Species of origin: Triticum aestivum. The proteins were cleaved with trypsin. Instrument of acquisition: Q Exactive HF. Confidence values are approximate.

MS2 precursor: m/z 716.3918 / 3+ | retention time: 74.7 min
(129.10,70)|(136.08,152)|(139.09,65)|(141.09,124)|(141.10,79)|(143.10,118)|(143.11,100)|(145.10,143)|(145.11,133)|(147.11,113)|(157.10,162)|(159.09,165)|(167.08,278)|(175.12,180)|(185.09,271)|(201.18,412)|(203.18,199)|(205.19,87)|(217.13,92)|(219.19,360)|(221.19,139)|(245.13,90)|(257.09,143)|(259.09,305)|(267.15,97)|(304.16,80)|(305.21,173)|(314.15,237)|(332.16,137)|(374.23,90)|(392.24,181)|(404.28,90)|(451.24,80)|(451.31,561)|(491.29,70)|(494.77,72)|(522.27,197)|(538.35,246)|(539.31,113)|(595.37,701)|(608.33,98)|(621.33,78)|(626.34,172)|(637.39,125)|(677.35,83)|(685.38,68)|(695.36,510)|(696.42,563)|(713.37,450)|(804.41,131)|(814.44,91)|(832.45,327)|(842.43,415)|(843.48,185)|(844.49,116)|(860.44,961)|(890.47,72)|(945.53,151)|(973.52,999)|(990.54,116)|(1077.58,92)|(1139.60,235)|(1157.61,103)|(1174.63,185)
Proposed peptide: (itraq8)-SFSSFLPSFFTGSK(itraq8) 99%
Mods: an iTRAQ 8-plex tag on the N-terminus and an iTRAQ 8-plex tag on K14 | Formula: C88[13C]14H151N21[15N]2O27 | Precursor mass error: -1.1 ppm | Cleavages seen: 13 of 13 | Measured neutral mass: 2146.154 Da | Order not shown by the fragments: none
Annotation: 451.31 y_1; 538.35 y_2; 595.37 y_3; 696.42 y_4; 843.48 y_5; 990.54 y_6; 1077.58 y_7; 1174.63 y_8; 392.24 b_1; 539.31 b_2; 626.34 b_3; 713.37 b_4; 860.44 b_5; 973.52 b_6; 1157.61 b_8; 608.33 b_3-H2O; 695.36 b_4-H2O; 842.43 b_5-H2O; 1139.60 b_8-H2O; 685.38 a_4; 832.45 a_5; 945.53 a_6; 157.10 internal PS-CO; 167.08 internal PS-H2O; 185.09 internal PS; 314.15 internal PSF-H2O; 332.16 internal PSF; 305.21 tag ion